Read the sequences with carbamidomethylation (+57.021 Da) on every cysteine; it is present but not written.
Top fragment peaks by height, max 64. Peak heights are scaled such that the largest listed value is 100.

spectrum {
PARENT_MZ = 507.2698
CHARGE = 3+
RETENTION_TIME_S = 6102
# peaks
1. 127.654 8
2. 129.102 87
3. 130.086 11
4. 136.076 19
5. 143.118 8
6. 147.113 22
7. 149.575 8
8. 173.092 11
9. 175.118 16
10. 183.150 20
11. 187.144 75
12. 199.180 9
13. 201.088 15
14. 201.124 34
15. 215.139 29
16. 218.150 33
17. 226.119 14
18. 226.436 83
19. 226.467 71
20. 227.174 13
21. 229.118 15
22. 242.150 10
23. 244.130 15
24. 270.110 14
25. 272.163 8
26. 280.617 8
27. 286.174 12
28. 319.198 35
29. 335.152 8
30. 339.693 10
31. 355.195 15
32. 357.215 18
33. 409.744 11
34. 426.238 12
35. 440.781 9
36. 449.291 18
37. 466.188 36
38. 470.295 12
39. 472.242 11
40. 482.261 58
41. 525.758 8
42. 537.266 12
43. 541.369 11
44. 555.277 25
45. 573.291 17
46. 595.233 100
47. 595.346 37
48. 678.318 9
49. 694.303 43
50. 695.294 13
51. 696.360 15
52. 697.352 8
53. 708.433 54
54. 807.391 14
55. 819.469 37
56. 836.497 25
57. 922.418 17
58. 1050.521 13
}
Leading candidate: KDILKDLVEMCR (very high)
Chemical formula: C64H114N18O20S2 | Calculated monoisotopic mass: 1518.7898 Da | Matched intensity: 25% | Backbone bonds with an ion: 11 of 11 | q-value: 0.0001 | From protein: Vacuolar protein sorting-associated protein 35 (VPS35, Q96QK1) | Measured neutral mass: 1518.788 Da | Order taken from the database: none
Ion assignments: 175.118 -> y1, 226.119 -> b2-H2O, 244.130 -> b2, 335.152 -> y2, 357.215 -> b3, 466.188 -> y3, 470.295 -> b4, 525.758 -> y8(2+), 573.291 -> y9-H2O(2+), 595.233 -> y4, 694.303 -> y5, 696.360 -> y11(2+), 807.391 -> y6, 922.418 -> y7, 1050.521 -> y8

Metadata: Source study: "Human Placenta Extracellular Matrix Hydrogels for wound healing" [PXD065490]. Material from Homo sapiens was analysed. Sample details: material: decellularized placental extracellular matrix. Proteins were proteolysed with trypsin. Instrument for these spectra: Orbitrap Exploris 480.